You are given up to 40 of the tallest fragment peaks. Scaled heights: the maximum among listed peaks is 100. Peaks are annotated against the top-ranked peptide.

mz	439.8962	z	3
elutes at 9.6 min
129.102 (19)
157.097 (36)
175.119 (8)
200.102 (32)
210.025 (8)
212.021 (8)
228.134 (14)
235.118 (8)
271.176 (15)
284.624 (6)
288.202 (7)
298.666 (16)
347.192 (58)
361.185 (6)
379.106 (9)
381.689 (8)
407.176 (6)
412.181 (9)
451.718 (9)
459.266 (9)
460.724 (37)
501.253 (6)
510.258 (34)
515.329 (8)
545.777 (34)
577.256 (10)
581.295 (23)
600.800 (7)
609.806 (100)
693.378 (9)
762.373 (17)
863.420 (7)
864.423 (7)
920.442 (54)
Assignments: 175.119 y1 +R, 361.185 y3 +GE, 577.256 y5 +DT, 762.373 y7 +GK, 381.689 y7 2+, 863.420 y8 +T, 920.442 y9 +G, 460.724 y9 2+, 510.258 y10 2+ +V, 545.777 y11 2+ +A, 581.295 y12 2+ +A, 609.806 y13 2+ +G, 157.097 b2 +VG, 228.134 b3 +A, 451.718 y9-H2O 2+, 501.253 y10-H2O 2+, 600.800 y13-H2O 2+, 129.102 a2, 200.102 internal-GAA, 864.423 y8 13C
Candidate sequences:
1. VGAAVGTGKDTGER 99%
Modifications: none; Theoretical neutral mass: 1316.6684 Da; Error: -1.3 ppm; Share of listed intensity explained: 72%; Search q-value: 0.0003

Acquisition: Sample conditions: material: biological traces on historical clothing; extract: SDS-PAGE single band, trypsin digest. The peptides come from proteins digested with trypsin. Acquisition instrument: Orbitrap Astral.